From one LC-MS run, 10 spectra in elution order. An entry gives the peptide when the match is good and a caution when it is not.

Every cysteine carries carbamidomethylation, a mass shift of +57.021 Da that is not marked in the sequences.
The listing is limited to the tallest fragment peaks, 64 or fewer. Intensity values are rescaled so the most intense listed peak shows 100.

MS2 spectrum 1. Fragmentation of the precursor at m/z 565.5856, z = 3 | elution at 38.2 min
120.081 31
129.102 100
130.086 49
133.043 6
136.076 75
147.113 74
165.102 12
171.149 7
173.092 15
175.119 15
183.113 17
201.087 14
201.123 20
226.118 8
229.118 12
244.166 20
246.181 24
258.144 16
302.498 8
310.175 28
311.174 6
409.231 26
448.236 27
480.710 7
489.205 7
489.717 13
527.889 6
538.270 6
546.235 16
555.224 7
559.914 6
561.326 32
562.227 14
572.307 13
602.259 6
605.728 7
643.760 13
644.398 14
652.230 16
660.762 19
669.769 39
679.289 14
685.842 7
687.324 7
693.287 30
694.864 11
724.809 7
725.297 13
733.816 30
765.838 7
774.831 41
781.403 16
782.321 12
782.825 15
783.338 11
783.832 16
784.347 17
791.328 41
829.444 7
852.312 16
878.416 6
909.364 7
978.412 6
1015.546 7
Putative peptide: no confident match
Measured neutral mass: 1693.735 Da

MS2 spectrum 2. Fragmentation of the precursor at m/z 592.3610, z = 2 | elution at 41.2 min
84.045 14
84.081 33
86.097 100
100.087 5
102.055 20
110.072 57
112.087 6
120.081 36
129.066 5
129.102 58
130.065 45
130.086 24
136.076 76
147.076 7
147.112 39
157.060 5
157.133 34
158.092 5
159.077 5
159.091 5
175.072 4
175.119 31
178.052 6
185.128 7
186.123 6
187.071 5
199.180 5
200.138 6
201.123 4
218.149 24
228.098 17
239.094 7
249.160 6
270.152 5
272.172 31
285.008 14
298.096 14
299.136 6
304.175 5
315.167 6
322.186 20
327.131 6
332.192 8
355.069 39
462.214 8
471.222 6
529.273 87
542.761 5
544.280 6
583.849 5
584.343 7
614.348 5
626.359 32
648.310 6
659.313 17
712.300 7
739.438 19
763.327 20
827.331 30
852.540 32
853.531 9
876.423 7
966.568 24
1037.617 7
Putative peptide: IQ(deam)RLNILNAK
Match confidence: possible, 60%
Also possible: IQRLN(deam)ILNAK (unlikely, 35%)
Organism: Homo sapiens
Measured neutral mass: 1182.707 Da
Annotated peaks (top candidate): y1 147.112; y2 218.149; y3 332.192; b5 626.359; b6 739.438; b8 966.568; b9 1037.617; y1-H2O 129.102; y1-NH3 130.086; y2-H2O 200.138; y2-NH3 201.123; y3-NH3 315.167; precursor-NH3(2+) 583.849; Imm-K-NH3 84.081; Imm-L/I 86.097; Imm-R-NH3 112.087

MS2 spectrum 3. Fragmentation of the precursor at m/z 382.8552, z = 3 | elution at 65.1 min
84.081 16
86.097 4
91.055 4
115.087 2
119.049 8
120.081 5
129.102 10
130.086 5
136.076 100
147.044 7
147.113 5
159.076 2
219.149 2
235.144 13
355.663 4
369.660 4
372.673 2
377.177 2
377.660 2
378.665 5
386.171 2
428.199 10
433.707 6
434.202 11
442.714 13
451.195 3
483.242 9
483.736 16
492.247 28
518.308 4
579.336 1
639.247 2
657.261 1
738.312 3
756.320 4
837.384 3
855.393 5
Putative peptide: YVLPNFEVK and a calcium ion in place of two protons (+37.947 Da), position not fixed by the fragments
Match confidence: probable, 90%
Measured neutral mass: 1145.544 Da
Annotated peaks: y1 147.113; y6(2+) 386.171; y7(2+) 442.714; y8(2+) 492.247; y1-H2O 129.102; y1-NH3 130.086; y5-NH3 657.261; y6-NH3(2+) 377.660; y7-H2O(2+) 433.707; y7-NH3(2+) 434.202; y8-H2O(2+) 483.242; y8-NH3(2+) 483.736; a2 235.144; precursor-NH3(3+) 377.177; Imm-K-NH3 84.081; Imm-L/I 86.097; Imm-F 120.081; Imm-Y 136.076

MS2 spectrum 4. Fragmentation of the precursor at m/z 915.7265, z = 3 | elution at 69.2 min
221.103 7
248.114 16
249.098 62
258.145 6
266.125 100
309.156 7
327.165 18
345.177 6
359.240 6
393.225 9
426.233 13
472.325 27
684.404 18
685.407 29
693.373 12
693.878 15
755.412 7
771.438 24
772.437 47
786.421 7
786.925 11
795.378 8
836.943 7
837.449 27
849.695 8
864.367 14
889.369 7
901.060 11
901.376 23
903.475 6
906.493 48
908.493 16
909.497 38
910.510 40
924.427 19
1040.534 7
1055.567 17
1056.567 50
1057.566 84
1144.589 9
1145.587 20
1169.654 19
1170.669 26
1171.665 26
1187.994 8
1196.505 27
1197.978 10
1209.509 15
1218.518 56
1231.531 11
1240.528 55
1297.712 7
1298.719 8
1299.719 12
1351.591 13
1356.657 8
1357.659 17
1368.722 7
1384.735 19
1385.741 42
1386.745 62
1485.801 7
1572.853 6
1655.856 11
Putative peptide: HQPQEFPTYVEPTNDEICEAFR plus a potassium ion in place of a proton (+37.956 Da), site not determined
Match confidence: possible, 40%
Measured neutral mass: 2744.158 Da
Annotated peaks: y3 393.225; y6 795.378; y7 924.427; y11 1351.591; y20(2+) 1240.528; b2 266.125; y20-H2O(2+) 1231.531; b2-H2O 248.114; b2-NH3 249.098

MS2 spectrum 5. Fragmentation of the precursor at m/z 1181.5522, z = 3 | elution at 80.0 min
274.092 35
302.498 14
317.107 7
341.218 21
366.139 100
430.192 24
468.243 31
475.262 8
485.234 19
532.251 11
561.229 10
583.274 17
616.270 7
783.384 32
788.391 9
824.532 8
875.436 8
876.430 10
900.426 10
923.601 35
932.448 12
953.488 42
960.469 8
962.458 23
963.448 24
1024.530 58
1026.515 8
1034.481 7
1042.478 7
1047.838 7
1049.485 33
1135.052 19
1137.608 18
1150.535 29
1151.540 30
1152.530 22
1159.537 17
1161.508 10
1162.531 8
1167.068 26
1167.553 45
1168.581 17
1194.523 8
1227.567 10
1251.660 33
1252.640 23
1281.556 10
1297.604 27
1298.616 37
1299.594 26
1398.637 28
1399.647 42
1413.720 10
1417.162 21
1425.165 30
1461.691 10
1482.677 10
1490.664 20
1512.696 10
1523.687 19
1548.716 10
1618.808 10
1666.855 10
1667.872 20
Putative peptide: LSNDMM(ox)GSYAEMKFDHTNSLNIAGLSLDFSSK picked at isotope +3
Match confidence: unlikely, 25%
Also possible: LSNDMMGSYAEM(ox)KFDHTNSLNIAGLSLDFSSK picked at isotope +3 (unlikely, 25%); LSNDMM(ox)GSYAEMKFDHTNSLN(deam)IAGLSLDFSSK picked at isotope +2 (unlikely, 20%); LSNDMM(ox)GSYAEMKFDHTN(deam)SLNIAGLSLDFSSK picked at isotope +2 (unlikely, 15%)
Organism: Homo sapiens
Measured neutral mass: 3541.635 Da (M+3 peak)
Annotated peaks (top candidate): y4 468.243; y5 583.274; y7 783.384; y9 953.488; y10 1024.530; y11 1137.608; y12 1251.660; y16 1666.855; b4 430.192; b5 561.229; internal-SND 317.107; internal-LNI 341.218; y16+i 1667.872

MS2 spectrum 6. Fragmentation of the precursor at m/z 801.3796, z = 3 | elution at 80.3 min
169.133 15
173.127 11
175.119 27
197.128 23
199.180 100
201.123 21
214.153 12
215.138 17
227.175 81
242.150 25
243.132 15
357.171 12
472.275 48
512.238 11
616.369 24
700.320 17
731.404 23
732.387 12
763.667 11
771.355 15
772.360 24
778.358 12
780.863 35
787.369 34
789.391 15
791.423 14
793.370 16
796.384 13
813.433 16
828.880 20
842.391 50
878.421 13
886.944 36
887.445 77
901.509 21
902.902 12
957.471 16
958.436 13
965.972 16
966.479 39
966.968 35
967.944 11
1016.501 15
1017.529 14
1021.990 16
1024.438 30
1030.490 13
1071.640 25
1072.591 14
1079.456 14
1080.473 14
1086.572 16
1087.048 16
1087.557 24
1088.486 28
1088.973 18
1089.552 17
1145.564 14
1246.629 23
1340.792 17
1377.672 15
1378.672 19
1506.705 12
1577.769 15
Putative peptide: LLQDEFPGIPSPLDAAVECHR and a potassium ion in place of a proton (+37.956 Da), position not fixed by the fragments
Match confidence: possible, 40%
Measured neutral mass: 2401.117 Da
Annotated peaks: y1 175.119; y5 700.320; y6 771.355; y7 842.391; y15(2+) 828.880; y18(2+) 1024.438; y19(2+) 1088.486; b2 227.175; a2 199.180; internal-AAV 242.150

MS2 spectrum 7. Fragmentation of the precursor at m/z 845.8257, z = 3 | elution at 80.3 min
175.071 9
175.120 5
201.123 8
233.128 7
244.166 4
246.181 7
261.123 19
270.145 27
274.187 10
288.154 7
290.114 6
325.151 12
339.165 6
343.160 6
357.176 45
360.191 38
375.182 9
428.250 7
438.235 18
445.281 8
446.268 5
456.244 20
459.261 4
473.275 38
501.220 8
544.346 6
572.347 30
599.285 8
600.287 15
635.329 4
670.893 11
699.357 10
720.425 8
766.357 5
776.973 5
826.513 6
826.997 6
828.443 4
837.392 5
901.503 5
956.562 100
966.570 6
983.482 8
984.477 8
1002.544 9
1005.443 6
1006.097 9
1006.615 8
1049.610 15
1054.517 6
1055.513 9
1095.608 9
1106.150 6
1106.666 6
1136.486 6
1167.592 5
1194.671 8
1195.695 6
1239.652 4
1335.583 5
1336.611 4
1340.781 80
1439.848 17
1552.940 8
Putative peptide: MAGLNCGVSIALLGVLLLGAARLPR
Match confidence: possible, 40%
Measured neutral mass: 2534.455 Da
Annotated peaks: y1 175.120

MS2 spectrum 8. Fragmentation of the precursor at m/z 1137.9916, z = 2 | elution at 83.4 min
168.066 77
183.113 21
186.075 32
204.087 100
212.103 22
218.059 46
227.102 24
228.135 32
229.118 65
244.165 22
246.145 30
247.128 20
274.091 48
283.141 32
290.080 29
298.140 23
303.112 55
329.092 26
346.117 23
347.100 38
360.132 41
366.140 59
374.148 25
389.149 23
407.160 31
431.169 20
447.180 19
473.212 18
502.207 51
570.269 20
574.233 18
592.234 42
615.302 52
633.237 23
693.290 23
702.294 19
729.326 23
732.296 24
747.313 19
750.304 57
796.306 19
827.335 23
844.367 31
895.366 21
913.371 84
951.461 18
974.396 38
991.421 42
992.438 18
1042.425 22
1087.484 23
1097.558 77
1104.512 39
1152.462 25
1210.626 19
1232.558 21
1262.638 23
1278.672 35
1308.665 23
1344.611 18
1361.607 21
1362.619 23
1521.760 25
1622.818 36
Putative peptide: AACAQLNDFLQEYGTQGCQ(deam)V picked at isotope +1
Match confidence: probable, 90%
Chemical formula: C95H144N26O35S2
Bond coverage: 15 of 19
Measured neutral mass: 2273.969 Da (M+1 peak)
Annotated peaks: y2 247.128; y3 407.160; y5 592.234; y6 693.290; y7 750.304; y8 913.371; y9 1042.425; b3 303.112; b4 374.148; b5 502.207; b6 615.302; b7 729.326; b8 844.367; b9 991.421; b10 1104.512; b11 1232.558; b12 1361.607; y2-H2O 229.118; y3-H2O 389.149; y7-H2O 732.296; y8-H2O 895.366; y10-H2O 1152.462; b8-NH3 827.335; b9-NH3 974.396; b10-NH3 1087.484; b12-NH3 1344.611; internal-QGC 346.117; internal-GCQ(deam) 347.100; internal-CAQ 360.132; internal-ACAQ 431.169; b12+i 1362.619

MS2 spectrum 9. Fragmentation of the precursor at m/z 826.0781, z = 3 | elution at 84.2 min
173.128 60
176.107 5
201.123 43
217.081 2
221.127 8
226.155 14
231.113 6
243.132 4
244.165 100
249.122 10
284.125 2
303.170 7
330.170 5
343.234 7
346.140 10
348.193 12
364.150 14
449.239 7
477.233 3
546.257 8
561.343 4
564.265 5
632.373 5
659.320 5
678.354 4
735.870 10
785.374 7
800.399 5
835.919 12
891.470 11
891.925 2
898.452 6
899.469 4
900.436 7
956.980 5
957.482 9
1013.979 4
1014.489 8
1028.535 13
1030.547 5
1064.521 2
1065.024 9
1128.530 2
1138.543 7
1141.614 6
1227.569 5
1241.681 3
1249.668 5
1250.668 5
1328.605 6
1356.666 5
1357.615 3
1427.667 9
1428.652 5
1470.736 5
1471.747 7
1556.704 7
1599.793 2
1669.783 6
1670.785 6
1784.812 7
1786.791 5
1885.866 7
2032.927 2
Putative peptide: SLFTDLEAEN(deam)DVLHCVAFAVPK
Match confidence: probable, 95%
Chemical formula: C111H170N26O36S
Bond coverage: 16 of 21
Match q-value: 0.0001
Organism: Homo sapiens
Measured neutral mass: 2475.212 Da
Annotated peaks: y2 244.165; y3 343.234; y5 561.343; y6 632.373; y8 891.470; y9 1028.535; y10 1141.614; y12(2+) 678.354; y13 1470.736; y13(2+) 735.870; y14 1599.793; y14(2+) 800.399; y15(2+) 835.919; y16(2+) 900.436; y17(2+) 956.980; y18(2+) 1014.489; y19(2+) 1065.024; y20(2+) 1138.543; b2 201.123; b3 348.193; b4 449.239; b5 564.265; y2-H2O 226.155; y16-NH3(2+) 891.925; b5-H2O 546.257; a2 173.128; internal-TD 217.081; internal-FT-CO 221.127; internal-FT-H2O 231.113; internal-LE 243.132; internal-FT 249.122; internal-FTD-H2O 346.140; internal-FTD 364.150; internal-LFTD 477.233; y17(2+)+i 957.482; y13+i 1471.747

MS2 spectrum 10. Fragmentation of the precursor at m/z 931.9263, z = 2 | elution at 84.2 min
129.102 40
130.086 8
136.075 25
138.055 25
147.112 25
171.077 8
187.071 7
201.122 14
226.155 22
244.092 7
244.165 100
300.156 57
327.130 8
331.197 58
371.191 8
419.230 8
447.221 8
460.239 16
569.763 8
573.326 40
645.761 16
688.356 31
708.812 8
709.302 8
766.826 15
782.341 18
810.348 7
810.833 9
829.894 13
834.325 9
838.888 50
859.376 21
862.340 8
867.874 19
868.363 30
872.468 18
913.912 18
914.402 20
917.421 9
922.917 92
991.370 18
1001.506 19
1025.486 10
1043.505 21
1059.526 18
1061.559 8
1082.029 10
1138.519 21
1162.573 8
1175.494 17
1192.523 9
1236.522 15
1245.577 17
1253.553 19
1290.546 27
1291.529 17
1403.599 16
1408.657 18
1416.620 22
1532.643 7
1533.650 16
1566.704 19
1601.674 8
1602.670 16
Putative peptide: not identified
Measured neutral mass: 1861.838 Da

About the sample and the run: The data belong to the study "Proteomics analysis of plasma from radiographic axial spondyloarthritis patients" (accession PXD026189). The sample material stems from Homo sapiens. Experimental condition: material: depleted plasma; time: baseline; treatment: none (pre-treatment); clinical group: axial spondyloarthritis, responder. Proteins were subjected to digestion with trypsin. Recorded on Q Exactive HF.